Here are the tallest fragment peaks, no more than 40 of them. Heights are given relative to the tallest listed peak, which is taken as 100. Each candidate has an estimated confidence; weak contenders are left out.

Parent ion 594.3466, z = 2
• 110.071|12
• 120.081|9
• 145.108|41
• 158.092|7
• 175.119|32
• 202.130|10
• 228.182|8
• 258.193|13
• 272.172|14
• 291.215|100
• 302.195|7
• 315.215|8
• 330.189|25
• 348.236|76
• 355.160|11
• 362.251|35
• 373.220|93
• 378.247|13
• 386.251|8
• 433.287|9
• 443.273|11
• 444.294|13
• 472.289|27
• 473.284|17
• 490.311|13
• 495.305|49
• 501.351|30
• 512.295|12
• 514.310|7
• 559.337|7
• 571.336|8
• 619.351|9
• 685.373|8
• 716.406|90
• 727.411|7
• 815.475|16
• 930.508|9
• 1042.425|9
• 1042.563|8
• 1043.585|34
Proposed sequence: [+144.1021]-LDVPEQAK[+144.1021]
Conf.: 0.99
PTMs: an iTRAQ 4-plex tag on the N-terminus and an iTRAQ 4-plex tag on K8
Chemical formula: C47[13C]6H90N12[15N]2O16
Theoretical neutral mass: 1186.6801 Da
Mass error: -1.2 ppm
Intensity explained: 53%
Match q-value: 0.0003
Source protein: Dynein axonemal heavy chain 8 (Dnah8, Q91XQ0)
Order taken from the database: none
Marked peaks: y1 at 291.215, b2 at 373.220, y5 at 716.406, intact tag at 145.108, y2 at 362.251, b3 at 472.289, y3-NH3 at 473.284, y6 at 815.475, y3 at 490.311, a3 at 444.294, b1 at 258.193, int(PEQ) at 355.160, y7 at 930.508, y4 at 619.351

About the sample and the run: The sample under study is from Mus musculus. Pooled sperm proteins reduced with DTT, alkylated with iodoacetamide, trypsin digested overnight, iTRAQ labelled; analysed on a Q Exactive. The digestion used trypsin. The experiment used Q Exactive as its mass spectrometer.